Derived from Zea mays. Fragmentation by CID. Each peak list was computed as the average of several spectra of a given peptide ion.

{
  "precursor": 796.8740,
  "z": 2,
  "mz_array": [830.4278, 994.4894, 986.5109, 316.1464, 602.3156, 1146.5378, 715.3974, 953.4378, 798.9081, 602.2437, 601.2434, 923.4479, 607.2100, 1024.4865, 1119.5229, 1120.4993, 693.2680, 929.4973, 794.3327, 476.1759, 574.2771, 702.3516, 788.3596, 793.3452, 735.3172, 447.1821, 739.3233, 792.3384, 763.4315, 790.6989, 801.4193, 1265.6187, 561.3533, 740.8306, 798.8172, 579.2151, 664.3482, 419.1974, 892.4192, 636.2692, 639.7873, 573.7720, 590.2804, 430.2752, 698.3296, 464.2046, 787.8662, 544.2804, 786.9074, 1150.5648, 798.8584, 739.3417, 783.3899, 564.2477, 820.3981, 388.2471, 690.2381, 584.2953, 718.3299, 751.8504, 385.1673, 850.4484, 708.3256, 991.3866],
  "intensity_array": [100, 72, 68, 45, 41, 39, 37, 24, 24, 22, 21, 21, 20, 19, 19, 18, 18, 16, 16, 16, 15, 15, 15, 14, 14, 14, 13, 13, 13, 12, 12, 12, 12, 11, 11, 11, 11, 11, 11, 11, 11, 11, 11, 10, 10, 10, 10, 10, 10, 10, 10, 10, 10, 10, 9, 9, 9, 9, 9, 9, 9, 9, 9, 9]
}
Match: LSDMC[Carbamidomethyl]GVDLGDAALR [confident, 99%]
Modifications: carbamidomethylation on C5
Chemical formula: C64H109N19O24S2
Calculated mass: 1591.7334 Da
Matched intensity: 38%
Bond coverage: 8 of 14
Order taken from the database: L1-D3, G10-D11, A12-R15
Annotation: b3 (316.1464), y4 (430.2752), b4 (447.1821), y11^2 (573.7720), a5 (579.2151), y6 (602.3156), b5 (607.2100), y7 (715.3974), prec-H2O^2 (787.8662), prec-NH3^2 (788.3596), y8 (830.4278), y9 (929.4973), y10 (986.5109), y11 (1146.5378)